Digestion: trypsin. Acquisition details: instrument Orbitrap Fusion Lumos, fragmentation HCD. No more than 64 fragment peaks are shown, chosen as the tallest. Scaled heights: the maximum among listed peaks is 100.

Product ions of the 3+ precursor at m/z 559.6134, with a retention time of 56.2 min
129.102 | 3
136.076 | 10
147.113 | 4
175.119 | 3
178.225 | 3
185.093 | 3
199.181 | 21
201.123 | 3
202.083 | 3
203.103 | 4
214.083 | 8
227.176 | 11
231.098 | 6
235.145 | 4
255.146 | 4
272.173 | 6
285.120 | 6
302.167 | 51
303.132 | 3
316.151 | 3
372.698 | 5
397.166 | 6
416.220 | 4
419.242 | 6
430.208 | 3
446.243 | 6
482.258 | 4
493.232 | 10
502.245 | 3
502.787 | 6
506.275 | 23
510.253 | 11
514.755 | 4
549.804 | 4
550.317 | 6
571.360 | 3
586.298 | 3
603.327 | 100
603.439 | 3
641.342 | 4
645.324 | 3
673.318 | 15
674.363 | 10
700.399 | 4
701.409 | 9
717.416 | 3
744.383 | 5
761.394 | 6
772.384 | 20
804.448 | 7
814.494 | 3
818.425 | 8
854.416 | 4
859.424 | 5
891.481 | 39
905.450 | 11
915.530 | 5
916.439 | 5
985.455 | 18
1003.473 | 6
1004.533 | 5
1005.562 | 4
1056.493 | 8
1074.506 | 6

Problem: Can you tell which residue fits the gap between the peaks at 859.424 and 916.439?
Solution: The distance between the peaks is 57.015, which fits the residue mass of glycine (G), 57.021.

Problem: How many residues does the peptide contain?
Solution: Peptide length = 16 residues.

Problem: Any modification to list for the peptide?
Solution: No reportable modification.

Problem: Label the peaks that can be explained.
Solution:
175.12 → y1
272.17 → y2
419.24 → y3
506.28 → y4
603.33 → y5
302.17 → y5^2
674.36 → y6
761.39 → y7
818.43 → y8
905.45 → y9
1004.53 → y10
397.17 → b4
510.25 → b5
673.32 → b6
772.38 → b7
859.42 → b8
430.21 → b8^2
916.44 → b9
1003.47 → b10
502.25 → b10^2
1074.51 → b11
255.15 → y2-NH3
586.30 → y5-NH3
985.46 → b10-H2O
493.23 → b10-H2O^2
1056.49 → b11-H2O
482.26 → a5
645.32 → a6
185.09 → int(PS)
303.13 → int(SGSA)
136.08 → Y immonium

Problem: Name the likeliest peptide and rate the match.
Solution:
1. MAGHIYVSGSAPSFPR - 0.99